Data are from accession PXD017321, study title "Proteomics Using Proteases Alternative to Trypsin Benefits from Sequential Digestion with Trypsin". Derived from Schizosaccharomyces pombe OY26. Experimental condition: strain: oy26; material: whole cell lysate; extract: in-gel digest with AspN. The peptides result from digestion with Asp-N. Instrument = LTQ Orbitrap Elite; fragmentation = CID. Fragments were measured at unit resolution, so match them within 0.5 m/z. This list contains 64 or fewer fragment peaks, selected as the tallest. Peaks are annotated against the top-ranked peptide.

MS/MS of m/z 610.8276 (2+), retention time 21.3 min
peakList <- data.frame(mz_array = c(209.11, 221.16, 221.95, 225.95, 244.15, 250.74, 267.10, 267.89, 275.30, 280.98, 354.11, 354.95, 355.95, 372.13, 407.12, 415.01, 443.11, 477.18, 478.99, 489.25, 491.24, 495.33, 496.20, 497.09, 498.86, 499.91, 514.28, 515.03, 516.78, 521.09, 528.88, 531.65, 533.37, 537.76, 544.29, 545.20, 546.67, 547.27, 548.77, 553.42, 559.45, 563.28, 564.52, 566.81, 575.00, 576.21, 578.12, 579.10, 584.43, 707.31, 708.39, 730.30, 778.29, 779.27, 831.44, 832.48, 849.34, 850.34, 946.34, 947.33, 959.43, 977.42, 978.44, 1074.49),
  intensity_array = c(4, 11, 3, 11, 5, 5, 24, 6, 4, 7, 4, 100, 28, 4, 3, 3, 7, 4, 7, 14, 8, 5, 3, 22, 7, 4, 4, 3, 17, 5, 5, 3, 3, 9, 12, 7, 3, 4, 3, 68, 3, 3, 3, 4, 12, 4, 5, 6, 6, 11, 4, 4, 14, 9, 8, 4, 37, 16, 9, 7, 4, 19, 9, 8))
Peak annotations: y10^2+ (553.42), y8 (849.34), b5-NH3 (497.09), y9 (977.42), y8 iso1 (850.34), y7 (778.29), y9^2+ (489.25), y10-H2O^2+ (544.29), b2-H2O (225.95), y6 (707.31), y9 iso1 (978.44), b10^2+ (537.76), b9 (946.34), y7 iso1 (779.27), y4 (491.24), y8-H2O (831.44), b10 (1074.49), b4 (443.11), b9 iso1 (947.33), b2 (244.15), b5 (514.28), y6 iso1 (708.39), b7 (730.30), y8-H2O iso1 (832.48), b3 (372.13), y9-H2O (959.43)
Sequence: DKKAASESEKK [0.99]
Theoretical neutral mass: 1219.6408 Da
Precursor error: -0.2 ppm
Matched intensity: 50%
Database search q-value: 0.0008
Taxon: Schizosaccharomyces pombe
Peptide ends: one end was not made by the enzyme